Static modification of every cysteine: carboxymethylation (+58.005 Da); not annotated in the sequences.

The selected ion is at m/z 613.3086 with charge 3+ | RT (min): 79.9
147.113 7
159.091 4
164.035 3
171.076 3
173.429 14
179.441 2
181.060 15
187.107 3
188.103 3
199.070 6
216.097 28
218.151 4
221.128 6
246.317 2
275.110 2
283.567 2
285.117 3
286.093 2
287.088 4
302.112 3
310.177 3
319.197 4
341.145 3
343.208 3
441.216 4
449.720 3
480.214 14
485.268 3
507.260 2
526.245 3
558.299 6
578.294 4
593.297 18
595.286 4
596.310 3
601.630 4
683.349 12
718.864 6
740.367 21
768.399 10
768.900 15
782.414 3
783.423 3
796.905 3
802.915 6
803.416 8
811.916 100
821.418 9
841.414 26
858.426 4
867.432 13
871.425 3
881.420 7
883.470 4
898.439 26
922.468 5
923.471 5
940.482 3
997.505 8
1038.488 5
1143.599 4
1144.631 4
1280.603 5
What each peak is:
147.113 y1
218.151 y2
319.197 y3
480.214 y4
593.297 y5
740.367 y6
841.414 y7
940.482 y8
718.864 y13²⁺
768.399 y14²⁺
811.916 y15²⁺
216.097 b2
558.299 b5
898.439 b9
449.720 b9²⁺
997.505 b10
922.468 y8-H2O
1038.488 y9-NH3
802.915 y15-H2O²⁺
867.432 y16-NH3²⁺
199.070 b2-NH3
285.117 b3-H2O
881.420 b9-NH3
188.103 a2
187.107 int SV
341.145 int PGAD
343.208 int SVR
768.900 y14²⁺ M+1
803.416 y15-H2O²⁺ M+1
923.471 y8-H2O M+1
Ranking:
  SQSVRPGADVTFICTAK 99%
Mods: only the fixed ones
Molecular formula: C78H128N22O27S
Error: -0.0 ppm
Explained intensity: 71%
Cleavages seen: 12 of 16
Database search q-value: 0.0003
Protein's organism: Mus musculus
Precursor neutral mass: 1836.904 Da
Order not fixed by the main ion series: S1-Q2, P6-D9

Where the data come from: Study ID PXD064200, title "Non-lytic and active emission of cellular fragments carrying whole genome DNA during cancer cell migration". Material from Mus musculus was analysed. The study characterises large non-lytic cellular fragments, termed motile vesicles (MoVes), released by migrating cancer cells, and asks whether they carry genomic DNA and distinct proteins. Vesicle proteins isolated from the conditioned medium of mouse 4T1 breast cancer cells were profiled by LC-MS/MS. Only one run is deposited here, so no comparisons are supported. Digestion enzyme: trypsin. MS instrument: Orbitrap Fusion.